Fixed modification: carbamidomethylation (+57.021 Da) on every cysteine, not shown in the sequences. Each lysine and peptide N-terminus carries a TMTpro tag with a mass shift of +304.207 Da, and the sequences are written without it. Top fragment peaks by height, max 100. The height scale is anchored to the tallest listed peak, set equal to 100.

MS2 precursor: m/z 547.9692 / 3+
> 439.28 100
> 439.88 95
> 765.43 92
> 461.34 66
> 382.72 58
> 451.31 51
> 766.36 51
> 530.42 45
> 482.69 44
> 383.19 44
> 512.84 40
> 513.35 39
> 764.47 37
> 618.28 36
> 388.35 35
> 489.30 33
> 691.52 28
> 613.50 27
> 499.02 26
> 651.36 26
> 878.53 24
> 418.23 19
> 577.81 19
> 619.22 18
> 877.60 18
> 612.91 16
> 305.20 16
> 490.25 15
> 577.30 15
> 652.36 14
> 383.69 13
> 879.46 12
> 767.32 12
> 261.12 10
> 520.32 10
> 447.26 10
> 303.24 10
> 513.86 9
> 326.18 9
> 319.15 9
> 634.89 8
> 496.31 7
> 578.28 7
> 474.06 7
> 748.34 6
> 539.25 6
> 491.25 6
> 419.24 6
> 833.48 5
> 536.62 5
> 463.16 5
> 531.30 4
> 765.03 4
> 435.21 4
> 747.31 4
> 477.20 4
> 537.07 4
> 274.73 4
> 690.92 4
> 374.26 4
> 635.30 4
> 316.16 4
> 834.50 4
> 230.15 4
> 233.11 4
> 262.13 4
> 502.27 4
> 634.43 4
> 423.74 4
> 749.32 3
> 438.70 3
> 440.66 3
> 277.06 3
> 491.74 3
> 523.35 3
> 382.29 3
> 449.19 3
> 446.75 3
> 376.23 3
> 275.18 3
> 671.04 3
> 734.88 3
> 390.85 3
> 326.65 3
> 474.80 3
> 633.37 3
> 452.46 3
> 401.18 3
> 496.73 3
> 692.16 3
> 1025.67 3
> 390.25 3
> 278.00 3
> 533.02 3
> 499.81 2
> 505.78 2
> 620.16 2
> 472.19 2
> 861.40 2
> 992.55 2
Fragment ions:
| m/z | ion |
|---|---|
| 303.24 | y2 +QR |
| 418.23 | y3 +D |
| 489.30 | y4 +A |
| 618.28 | y5 +E |
| 765.43 | y6 +F |
| 383.19 | y6^2 |
| 878.53 | y7 +L |
| 439.88 | y7^2 |
| 496.31 | y8^2 +I |
| 376.23 | b1 +A |
| 523.35 | b2 +F |
| 651.36 | b3 +Q |
| 764.47 | b4 +I |
| 877.60 | b5 +L |
| 439.28 | b5^2 |
| 512.84 | b6^2 +F |
| 577.81 | b7^2 +E |
| 612.91 | b8^2 +A |
| 401.18 | y3-NH3 |
| 633.37 | b3-H2O |
| 419.24 | y3 isotope |
| 619.22 | y5 isotope |
| 652.36 | b3 isotope |
| 766.36 | y6 isotope |
| 879.46 | y7 isotope |
Proposed sequence: AFQILFEADQR 0.99
Modifications: only the fixed ones
Formula: C69[13C]7H117N17[15N]2O21
Explained intensity: 49%
Protein: Transcription antitermination protein NusB (nusB, A0A291Q3I6)
Taxon: Streptomyces formicae

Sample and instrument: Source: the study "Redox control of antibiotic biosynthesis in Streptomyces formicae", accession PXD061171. This sample is of Streptomyces formicae origin. Proteolytic enzyme: trypsin. MS instrument: Orbitrap Eclipse | fragmentation: CID. Fragment m/z values are accurate only to about 0.5.